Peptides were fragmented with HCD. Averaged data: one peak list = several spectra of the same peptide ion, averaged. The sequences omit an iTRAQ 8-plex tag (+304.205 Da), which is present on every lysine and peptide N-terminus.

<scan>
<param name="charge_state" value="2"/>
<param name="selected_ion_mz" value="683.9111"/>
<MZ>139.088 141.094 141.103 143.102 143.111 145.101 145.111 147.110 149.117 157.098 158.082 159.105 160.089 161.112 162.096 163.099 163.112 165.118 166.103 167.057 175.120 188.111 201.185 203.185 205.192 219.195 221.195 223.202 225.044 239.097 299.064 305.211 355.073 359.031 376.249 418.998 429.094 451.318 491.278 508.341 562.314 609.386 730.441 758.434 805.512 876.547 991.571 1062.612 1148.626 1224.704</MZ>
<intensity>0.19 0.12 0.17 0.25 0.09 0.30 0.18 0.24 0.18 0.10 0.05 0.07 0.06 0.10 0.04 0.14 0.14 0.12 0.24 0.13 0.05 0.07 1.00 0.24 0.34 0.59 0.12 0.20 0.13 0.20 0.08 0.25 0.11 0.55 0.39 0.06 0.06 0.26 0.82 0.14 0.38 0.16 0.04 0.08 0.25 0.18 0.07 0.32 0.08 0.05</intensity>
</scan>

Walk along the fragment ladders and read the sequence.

The precursor at m/z 683.9111 with charge 2+ has a neutral mass of 1365.808 Da.

We read the y series from the C-terminus, starting from water plus a proton (19.018):
y1 451.318: +432.300 = K(+304.21)
y2 508.341: +57.023 = G
y3 609.386: +101.045 = T
y5 805.512: +196.126 = perhaps P + V (order unknown)
y6 876.547: +71.035 = A
y7 991.571: +115.024 = D
Difference between MH+ and the last y ion: 375.24 = A with the terminal +304.21

With a proton (1.007) as the starting point, the b ladder from the N-terminus reads:
b1 376.249: +375.242 = A with the terminal +304.21
b2 491.278: +115.029 = D
b3 562.314: +71.036 = A
b5 758.434: +196.120 = perhaps P + V (order unknown)
Mass difference, last b ion to MH+ minus H2O: 590.37 = an unassigned stretch

Reading, N- to C-terminus: ADA{196.120}TGK (unresolved stretches are given as masses).

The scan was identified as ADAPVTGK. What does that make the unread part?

- PV: calculated 196.121, observed 196.120
Its calculated mass is 1365.808 Da, and the precursor gives 1365.808.

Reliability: 99%
Fragment annotation:
- 305.211: whole tag
- 376.249: b1+
- 451.318: y1+
- 491.278: b2+
- 508.341: y2+
- 562.314: b3+
- 609.386: y3+
- 730.441: a5+
- 758.434: b5+
- 805.512: y5+
- 876.547: y6+
- 991.571: y7+